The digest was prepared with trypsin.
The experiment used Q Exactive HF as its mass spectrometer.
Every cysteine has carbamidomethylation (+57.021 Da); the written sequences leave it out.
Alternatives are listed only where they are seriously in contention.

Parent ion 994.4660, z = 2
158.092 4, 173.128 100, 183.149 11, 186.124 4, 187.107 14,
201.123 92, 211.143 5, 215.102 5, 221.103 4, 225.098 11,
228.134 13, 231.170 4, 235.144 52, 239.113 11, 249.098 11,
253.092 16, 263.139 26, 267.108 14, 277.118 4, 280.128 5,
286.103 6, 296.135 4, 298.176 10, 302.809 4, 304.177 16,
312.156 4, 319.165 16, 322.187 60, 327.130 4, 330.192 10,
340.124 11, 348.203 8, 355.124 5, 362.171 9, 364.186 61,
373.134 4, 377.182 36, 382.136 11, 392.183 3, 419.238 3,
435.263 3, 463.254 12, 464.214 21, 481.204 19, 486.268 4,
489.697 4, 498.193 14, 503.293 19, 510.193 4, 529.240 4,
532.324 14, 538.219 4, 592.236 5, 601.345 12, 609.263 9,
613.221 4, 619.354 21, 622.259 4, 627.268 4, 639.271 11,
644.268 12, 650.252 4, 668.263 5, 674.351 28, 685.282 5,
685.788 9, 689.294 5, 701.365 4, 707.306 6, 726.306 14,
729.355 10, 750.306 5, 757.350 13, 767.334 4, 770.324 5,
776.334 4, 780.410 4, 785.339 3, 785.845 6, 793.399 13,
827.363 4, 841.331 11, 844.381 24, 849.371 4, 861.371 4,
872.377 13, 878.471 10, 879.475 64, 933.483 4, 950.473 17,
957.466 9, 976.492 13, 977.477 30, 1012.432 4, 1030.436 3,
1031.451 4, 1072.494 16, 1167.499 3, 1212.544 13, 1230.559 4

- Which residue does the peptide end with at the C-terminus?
  Leucine or isoleucine (L/I)

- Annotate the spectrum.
  231.170 y2 +VL
201.123 b2 +TV
364.186 b3 +Y
463.254 b4 +V
729.355 b6 +EH
844.381 b7 +D
957.466 b8 +I
1072.494 b9 +D
1230.559 b11 +GT
785.339 b14^2 +HSD
1212.544 b11-18
776.334 b14-18^2
173.128 a2
435.263 a4
701.365 a6
296.135 int. GTH
340.124 int. HSD
382.136 int. EHD
392.183 int. YVE
481.204 int. VEHD
529.240 int. YVEH
785.845 b14^2+i

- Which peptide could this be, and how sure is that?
  TVYVEHDIDGTHSDTSVL
Assignment confidence: 0.99

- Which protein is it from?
  Elongation factor 3A (YEF3, P16521), residues 492 to 509.

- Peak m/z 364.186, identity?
  m/z 364.186: b3, the first 3 residues (TVY), charge 1+.

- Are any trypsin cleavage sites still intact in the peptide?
  Count: 0.